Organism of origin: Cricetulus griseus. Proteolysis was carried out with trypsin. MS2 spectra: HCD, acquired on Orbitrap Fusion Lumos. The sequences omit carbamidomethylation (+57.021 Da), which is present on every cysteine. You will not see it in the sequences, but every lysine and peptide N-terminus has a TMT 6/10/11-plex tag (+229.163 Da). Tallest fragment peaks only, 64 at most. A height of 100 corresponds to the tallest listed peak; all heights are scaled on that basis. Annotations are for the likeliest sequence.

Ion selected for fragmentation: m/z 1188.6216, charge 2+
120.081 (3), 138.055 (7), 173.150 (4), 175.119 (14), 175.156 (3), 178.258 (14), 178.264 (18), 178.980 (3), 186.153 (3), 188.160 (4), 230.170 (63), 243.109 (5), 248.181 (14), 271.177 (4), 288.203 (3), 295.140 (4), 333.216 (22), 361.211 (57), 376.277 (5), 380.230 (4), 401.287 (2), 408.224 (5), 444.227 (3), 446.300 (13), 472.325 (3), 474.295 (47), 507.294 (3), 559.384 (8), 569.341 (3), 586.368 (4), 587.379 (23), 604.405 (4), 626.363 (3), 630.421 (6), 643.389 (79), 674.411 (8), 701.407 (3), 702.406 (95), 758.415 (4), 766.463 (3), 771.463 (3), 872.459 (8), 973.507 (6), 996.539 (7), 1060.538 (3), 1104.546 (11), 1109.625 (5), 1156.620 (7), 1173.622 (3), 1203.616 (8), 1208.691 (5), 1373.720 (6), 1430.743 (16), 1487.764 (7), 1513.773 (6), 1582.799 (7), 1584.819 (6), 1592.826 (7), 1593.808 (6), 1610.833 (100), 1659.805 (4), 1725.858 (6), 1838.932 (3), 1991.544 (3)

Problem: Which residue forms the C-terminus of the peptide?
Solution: Arginine [R].

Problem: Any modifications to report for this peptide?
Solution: Yes, this peptide has oxidation on M6.

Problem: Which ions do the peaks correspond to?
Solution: y1 = 175.119, y2 = 288.203, y3 = 401.287, y4 = 472.325, y5 = 586.368, y6 = 643.389, y7 = 758.415, y8 = 872.459, y9 = 973.507, y10 = 1104.546, y11 = 1203.616, y13 = 1373.720, y14 = 1430.743, b1 = 361.211, b2 = 474.295, b3 = 587.379, b4 = 702.406, b8 = 1060.538, b9 = 1173.622, y2-NH3 = 271.177, y5-NH3 = 569.341, y6-NH3 = 626.363, y15-CH4SO = 1513.773, y16-CH4SO = 1610.833, y17-CH4SO = 1725.858, y18-CH4SO = 1838.932, b8-CH4SO = 996.539, b9-CH4SO = 1109.625, b10-CH4SO = 1208.691, a1 = 333.216, a2 = 446.300, a3 = 559.384, a4 = 674.411, parent-CH4SO++ = 1156.620, int GNA = 243.109, intact tag = 230.170

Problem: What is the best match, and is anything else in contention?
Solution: MLLDPM(+15.99)GGIVMTNDGNAILR
Reliability: 99%

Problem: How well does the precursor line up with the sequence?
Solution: A theoretical m/z of 1188.6180 puts the error at +3.0 ppm.

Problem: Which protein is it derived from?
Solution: T-complex protein 1 subunit gamma (Cct3, G3HG83), residues 49 to 68.

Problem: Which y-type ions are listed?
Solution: y1, y2, y3, y4, y5, y6, y7, y8, y9, y10, y11, y13 and y14.

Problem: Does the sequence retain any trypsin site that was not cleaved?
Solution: Missed sites: 0.